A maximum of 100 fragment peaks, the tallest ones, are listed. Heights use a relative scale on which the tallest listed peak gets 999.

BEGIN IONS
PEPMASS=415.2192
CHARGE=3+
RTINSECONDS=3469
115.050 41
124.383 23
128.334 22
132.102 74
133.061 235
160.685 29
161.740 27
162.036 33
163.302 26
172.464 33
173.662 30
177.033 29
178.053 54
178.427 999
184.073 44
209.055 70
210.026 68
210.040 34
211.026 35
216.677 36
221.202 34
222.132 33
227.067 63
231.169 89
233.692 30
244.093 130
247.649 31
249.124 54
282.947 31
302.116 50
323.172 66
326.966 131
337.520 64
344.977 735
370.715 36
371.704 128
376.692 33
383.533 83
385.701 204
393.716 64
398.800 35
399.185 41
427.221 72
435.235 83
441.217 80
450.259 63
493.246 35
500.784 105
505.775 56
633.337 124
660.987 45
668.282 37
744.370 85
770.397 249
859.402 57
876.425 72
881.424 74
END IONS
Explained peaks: 132.10 -> y1, 231.17 -> y2, 393.72 -> y6++, 450.26 -> y7++, 500.78 -> y8++, 244.09 -> b2, 876.43 -> b7, 227.07 -> b2-NH3, 744.37 -> b6-NH3, 859.40 -> b7-NH3
Proposed peptides:
1) DQTIRFDHVI: firm
Molecular formula: C55H86N16O17
Calculated monoisotopic mass: 1242.6357 Da
Share of listed intensity explained: 15%
Cleavages seen: 6 of 9
Measured neutral mass: 1242.636 Da
Peptide ends: one end was not made by the enzyme
Residues the ladder does not order: D1-Q2, R5-D7

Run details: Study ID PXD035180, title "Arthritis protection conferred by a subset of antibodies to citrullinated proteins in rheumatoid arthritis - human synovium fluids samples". This sample is of Homo sapiens origin. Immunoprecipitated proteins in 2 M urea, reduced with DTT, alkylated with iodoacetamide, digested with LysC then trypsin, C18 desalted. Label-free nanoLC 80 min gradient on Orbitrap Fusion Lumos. Sample conditions: material: synovial fluid, immunoprecipitated; clinical group: rheumatoid arthritis. Protein cleavage by trypsin. The instrument in this experiment was Orbitrap Fusion Lumos; ions were fragmented by HCD.